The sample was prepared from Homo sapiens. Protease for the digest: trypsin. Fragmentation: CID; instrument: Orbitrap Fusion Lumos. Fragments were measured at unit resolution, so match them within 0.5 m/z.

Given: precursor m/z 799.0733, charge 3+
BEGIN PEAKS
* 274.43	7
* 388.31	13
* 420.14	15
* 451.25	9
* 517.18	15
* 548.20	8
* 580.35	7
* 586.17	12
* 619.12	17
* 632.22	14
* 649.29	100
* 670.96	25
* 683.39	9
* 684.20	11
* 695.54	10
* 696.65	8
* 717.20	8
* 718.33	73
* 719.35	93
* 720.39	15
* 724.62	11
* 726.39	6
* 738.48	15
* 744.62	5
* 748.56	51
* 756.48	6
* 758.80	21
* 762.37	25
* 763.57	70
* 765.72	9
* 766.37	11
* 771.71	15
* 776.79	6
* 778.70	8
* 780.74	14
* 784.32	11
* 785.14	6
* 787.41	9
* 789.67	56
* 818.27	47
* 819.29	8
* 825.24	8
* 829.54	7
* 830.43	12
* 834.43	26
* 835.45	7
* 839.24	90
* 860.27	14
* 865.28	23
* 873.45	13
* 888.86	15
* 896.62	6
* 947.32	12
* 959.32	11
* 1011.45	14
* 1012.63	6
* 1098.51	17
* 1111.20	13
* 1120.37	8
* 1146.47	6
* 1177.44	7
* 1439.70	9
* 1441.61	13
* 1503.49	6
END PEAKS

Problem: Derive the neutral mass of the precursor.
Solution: The neutral mass is 2394.198 Da, from (m/z − 1.00728) × 3.

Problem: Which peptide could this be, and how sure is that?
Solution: [TMTpro]-DQAVFK[TMTpro]C[Trioxidation]EVSDENVR
ID confidence: probable, 90%

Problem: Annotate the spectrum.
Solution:
y4: 517.18
y5: 632.22
y6: 719.35
y7: 818.27
y8: 947.32
y10 2+: 766.37
y12 2+: 888.86
b1: 420.14
b2: 548.20
b3: 619.12
b4: 718.33
b5: 865.28
b6 2+: 649.29
b7 2+: 724.62
b8 2+: 789.67
b14 2+: 1111.20
b10-H2O 2+: 873.45
y11 2+ or b9 2+: 839.24
y6 isotope: 720.39
y7 isotope: 819.29

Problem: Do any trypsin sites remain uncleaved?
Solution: 1, C-terminal to K6.

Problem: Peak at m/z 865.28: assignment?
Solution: m/z 865.28 is b5: the first 5 residues (DQAVF), charge 1+.

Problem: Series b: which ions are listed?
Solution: b1, b2, b3, b4, b5, b6, b7, b8 and b14.

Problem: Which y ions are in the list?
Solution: y4, y5, y6, y7, y8, y10 and y12.